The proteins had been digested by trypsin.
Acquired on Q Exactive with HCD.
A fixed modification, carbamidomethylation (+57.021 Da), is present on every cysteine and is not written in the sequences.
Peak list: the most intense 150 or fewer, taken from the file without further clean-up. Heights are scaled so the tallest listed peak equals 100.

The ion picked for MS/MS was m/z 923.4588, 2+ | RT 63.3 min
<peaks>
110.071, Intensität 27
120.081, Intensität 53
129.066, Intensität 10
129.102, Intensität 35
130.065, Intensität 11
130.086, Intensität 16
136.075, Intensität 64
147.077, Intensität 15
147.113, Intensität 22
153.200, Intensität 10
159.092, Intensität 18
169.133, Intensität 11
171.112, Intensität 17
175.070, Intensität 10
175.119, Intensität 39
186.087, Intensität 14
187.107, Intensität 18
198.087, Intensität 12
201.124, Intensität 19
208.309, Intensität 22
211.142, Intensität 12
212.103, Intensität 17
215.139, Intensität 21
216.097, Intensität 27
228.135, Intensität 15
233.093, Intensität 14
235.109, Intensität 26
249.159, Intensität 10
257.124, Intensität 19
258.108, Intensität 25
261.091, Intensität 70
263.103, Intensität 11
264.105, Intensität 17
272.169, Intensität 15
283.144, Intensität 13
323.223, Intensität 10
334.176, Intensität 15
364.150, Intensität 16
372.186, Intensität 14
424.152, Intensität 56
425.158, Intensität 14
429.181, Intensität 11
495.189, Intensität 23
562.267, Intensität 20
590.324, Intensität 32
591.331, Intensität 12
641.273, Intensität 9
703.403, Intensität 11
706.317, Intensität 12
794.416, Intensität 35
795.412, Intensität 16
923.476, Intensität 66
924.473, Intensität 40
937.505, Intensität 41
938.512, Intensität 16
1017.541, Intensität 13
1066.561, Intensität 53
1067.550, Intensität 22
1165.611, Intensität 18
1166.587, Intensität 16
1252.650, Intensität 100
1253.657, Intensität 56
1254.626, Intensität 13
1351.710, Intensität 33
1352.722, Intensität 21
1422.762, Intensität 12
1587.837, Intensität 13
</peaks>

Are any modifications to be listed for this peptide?
No reportable modification.

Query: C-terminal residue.
Residue: arginine (R).

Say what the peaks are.
120.081 is immonium F, 136.075 is immonium Y, 147.077 is SS-CO internal, 171.112 is AV internal, 175.070 is SS internal, 175.119 is y1, 187.107 is VS internal, 201.124 is LS internal, 233.093 is a2, 235.109 is YA internal, 261.091 is b2, 334.176 is YAV internal, 364.150 is EYA internal, 424.152 is b3, 425.158 is b3 13C, 495.189 is b4, 590.324 is y5, 591.331 is y5 13C, 703.403 is y6, 937.505 is y8, 938.512 is y8 13C, 1066.561 is y9, 1165.611 is y10, 1252.650 is y11, 1253.657 is y11 13C, 1351.710 is y12, 1352.722 is y12 13C, 1422.762 is y13

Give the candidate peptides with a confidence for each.
MEYAVSVESFLSSLQR (confidence 99%)

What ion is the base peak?
The peak at m/z 1252.650 is the ion y11, which here means the last 11 residues (SVESFLSSLQR), charge 1+.

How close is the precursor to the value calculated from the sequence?
The calculated value is m/z 923.4562, and the resulting error is +2.8 ppm.

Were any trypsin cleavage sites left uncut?
There are none.